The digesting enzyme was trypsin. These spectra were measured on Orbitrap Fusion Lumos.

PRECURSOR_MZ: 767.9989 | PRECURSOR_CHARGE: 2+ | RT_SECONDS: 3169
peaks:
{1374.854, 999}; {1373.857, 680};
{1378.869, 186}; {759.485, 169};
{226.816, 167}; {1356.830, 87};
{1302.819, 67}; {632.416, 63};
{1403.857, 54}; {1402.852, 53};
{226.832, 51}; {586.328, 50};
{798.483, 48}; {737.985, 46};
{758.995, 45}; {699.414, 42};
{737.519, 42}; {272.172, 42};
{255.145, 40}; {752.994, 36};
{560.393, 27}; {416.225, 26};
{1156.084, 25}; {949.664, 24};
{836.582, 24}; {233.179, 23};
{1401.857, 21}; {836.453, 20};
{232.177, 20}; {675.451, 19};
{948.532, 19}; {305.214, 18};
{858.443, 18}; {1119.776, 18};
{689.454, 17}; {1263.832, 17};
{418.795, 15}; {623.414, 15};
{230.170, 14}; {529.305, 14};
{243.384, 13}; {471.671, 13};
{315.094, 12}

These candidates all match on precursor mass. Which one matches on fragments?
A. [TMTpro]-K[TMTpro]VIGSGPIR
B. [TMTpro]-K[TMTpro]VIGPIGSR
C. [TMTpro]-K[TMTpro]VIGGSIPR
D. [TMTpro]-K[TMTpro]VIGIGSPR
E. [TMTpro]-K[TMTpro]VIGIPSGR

D; [TMTpro]-K[TMTpro]VIGIGSPR. Count the b and y ions that match: 7 for A, 7 for B, 10 for C, 13 for D and 10 for E.

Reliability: confident
Peak annotations: y2 = 272.172 | y4 = 416.225 | y5 = 529.305 | y6 = 586.328 | y7 = 699.414 | y8 = 798.483 | b1 = 737.519 | b2 = 836.582 | b3 = 949.664 | b5 = 1119.776 | b5^2 = 560.393 | b7 = 1263.832 | b7^2 = 632.416 | y2-NH3 = 255.145 | b7-H2O^2 = 623.414 | p-H2O^2 = 758.995 | p-NH3^2 = 759.485 | intact tag = 305.214